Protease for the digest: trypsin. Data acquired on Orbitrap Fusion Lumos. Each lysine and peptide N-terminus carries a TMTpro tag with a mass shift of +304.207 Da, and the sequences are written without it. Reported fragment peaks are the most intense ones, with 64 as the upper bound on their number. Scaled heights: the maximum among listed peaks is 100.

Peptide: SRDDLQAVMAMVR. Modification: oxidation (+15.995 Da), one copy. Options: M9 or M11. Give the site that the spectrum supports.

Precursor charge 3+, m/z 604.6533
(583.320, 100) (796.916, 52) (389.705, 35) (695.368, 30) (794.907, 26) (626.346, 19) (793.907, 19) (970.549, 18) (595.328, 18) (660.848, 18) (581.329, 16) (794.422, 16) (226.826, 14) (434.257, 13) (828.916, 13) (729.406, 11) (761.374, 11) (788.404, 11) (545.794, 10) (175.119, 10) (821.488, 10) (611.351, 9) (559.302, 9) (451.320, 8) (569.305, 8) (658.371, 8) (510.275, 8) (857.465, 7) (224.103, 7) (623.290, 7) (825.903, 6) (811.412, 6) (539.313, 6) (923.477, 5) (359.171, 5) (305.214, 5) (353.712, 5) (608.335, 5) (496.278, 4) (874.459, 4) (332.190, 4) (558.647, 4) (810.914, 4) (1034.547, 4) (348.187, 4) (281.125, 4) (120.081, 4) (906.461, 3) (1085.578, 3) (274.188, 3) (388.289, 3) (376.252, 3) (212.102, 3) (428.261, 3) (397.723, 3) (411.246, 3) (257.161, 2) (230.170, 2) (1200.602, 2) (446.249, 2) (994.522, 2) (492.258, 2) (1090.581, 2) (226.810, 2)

It sits on M11: SRDDLQAVMAM[Oxidation]VR. y4 at 492.258 and b9++ at 660.848 will fit M11 but will not fit M9.

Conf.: 98%
Fragment annotation: prec-CH4SO+++ 583.320, b4++ 389.705, y9-CH4SO 970.549, b8++ 595.328, b9++ 660.848, y7-CH4SO 729.406, b4-NH3 761.374, b7++ 545.794, y1 175.119, y5-CH4SO 559.302, y6-CH4SO 658.371, b6++ 510.275, y8-CH4SO 857.465, whole tag 305.214, b5-NH3 874.459, b3++ 332.190, y9 1034.547, y10-CH4SO 1085.578, y2 274.188, y4-CH4SO 428.261, y2-NH3 257.161, y11-CH4SO 1200.602, b5++ 446.249, y4 492.258, b7 1090.581